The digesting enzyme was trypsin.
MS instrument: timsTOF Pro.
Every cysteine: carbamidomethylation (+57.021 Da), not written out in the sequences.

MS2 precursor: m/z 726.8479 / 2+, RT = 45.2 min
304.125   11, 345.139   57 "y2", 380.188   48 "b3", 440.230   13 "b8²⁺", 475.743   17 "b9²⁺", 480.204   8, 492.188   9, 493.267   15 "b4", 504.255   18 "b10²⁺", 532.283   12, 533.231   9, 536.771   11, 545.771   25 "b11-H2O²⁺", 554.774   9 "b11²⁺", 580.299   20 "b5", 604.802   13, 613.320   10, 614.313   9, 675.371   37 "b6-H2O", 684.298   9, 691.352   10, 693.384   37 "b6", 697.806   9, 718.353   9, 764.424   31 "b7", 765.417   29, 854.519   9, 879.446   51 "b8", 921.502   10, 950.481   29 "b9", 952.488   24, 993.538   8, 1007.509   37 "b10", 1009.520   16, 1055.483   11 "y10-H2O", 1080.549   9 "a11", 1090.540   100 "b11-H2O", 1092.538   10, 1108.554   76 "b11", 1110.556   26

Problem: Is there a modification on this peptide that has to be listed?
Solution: No modification to report.

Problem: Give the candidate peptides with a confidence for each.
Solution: IHEISLADAGTYY
Posterior probability: 99%